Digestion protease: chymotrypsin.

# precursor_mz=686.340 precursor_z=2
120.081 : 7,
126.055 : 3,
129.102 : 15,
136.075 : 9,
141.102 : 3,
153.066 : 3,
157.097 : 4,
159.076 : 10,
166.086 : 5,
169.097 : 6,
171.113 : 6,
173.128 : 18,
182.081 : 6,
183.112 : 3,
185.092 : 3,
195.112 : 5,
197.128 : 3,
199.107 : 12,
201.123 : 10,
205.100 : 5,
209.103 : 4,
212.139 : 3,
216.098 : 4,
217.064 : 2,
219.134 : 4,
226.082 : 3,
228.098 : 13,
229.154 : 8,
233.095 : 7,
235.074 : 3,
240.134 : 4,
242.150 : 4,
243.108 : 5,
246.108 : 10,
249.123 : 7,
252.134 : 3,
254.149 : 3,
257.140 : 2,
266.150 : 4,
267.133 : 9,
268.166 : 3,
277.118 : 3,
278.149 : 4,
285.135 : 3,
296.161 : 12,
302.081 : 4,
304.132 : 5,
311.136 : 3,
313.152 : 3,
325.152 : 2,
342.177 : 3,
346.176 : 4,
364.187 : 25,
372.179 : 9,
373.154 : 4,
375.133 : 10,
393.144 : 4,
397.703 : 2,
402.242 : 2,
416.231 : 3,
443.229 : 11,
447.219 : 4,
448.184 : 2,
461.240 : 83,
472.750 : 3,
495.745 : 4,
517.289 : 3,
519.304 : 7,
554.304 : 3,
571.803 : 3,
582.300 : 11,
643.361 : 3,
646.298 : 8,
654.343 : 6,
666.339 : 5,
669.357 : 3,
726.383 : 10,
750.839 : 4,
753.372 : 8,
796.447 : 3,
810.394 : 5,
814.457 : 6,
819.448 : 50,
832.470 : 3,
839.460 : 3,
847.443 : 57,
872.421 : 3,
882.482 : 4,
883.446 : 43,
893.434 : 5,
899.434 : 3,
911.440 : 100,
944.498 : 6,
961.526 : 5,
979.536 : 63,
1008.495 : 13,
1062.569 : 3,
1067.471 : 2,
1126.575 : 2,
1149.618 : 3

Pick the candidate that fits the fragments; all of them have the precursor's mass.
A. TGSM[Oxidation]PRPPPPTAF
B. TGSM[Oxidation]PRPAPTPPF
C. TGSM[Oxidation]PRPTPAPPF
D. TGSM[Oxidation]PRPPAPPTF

Choose D, TGSM[Oxidation]PRPPAPPTF. Matches among the b and y ions: 10 for A, 12 for B, 10 for C and 15 for D.

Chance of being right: 99%
Explained peaks: [(166.086, "y1"), (267.133, "y2"), (364.187, "y3"), (461.240, "y4"), (726.383, "y7"), (882.482, "y8"), (979.536, "y9"), (1126.575, "y10"), (159.076, "b2"), (246.108, "b3"), (393.144, "b4"), (646.298, "b6"), (372.179, "b7++"), (911.440, "b9"), (1008.495, "b10"), (249.123, "y2-H2O"), (346.176, "y3-H2O"), (443.229, "y4-H2O"), (961.526, "y9-H2O"), (1062.569, "y10-CH4SO"), (228.098, "b3-H2O"), (375.133, "b4-H2O"), (582.300, "b6-CH4SO"), (847.443, "b9-CH4SO"), (893.434, "b9-H2O"), (447.219, "b9-H2O++"), (944.498, "b10-CH4SO"), (495.745, "b10-H2O++"), (883.446, "a9"), (654.343, "precursor-CH4SO++"), (141.102, "int PA-CO"), (169.097, "int PA"), (171.113, "int PT-CO"), (195.112, "int PP"), (199.107, "int PT"), (217.064, "int SM[Oxidation]-H2O"), (235.074, "int SM[Oxidation]"), (266.150, "int PPA"), (278.149, "int PPT-H2O"), (296.161, "int PPT"), (519.304, "int PRPPA"), (120.081, "Imm-F")]